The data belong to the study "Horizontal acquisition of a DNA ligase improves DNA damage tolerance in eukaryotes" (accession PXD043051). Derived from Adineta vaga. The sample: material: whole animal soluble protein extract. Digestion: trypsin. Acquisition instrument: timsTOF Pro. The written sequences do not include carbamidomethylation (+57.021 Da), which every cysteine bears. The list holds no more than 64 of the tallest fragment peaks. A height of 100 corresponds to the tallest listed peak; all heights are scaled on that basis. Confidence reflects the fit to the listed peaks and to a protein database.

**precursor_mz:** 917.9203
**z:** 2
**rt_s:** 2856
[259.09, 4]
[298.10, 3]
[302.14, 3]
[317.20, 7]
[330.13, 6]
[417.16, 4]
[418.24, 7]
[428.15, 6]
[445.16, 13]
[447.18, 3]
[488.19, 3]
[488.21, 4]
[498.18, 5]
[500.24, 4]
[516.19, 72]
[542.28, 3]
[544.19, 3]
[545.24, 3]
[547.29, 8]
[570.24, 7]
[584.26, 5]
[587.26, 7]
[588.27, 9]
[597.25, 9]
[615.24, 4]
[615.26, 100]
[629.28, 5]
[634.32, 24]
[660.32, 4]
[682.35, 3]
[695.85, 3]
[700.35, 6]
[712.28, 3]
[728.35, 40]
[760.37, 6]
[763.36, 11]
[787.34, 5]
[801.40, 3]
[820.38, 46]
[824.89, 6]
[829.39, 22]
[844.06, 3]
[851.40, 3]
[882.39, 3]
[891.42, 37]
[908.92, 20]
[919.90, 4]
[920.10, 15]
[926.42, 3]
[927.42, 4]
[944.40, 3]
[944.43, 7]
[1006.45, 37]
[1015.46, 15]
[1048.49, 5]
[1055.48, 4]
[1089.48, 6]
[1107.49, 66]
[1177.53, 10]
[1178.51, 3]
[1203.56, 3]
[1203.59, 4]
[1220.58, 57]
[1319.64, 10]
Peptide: DAEEAVLTDAGESETAAR
Estimated confidence: near certain, 99%
PTMs: none; Calculated mass: 1833.8228 Da; Error: +1.8 ppm; Explained intensity: 84%; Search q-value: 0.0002; Peptide ends: one end was not made by the enzyme; Stretches of unproven order: D1-A2, A16-R18
Peak annotations:
b3-H2O 298.10
ETA internal 302.14
y3 317.20
AEE internal 330.13
a4 417.16
y4 418.24
b4 445.16
b5-H2O 498.18
b5 516.19
y11-H2O^2+ 545.24
y5 547.29
a6 587.26
b6-H2O 597.25
b6 615.26
y6 634.32
y13^2+ 660.32
y14^2+ 695.85
a7 700.35
b7 728.35
y15^2+ 760.37
y7 763.36
a8 801.40
y8 820.38
y16^2+ 824.89
b8 829.39
y17-H2O^2+ 851.40
y9 891.42
p-H2O^2+ 908.92
b9-H2O 926.42
b9 944.43
y10 1006.45
b10 1015.46
y11-H2O 1089.48
y11 1107.49
y12-NH3 1203.56
y12 1220.58
y13 1319.64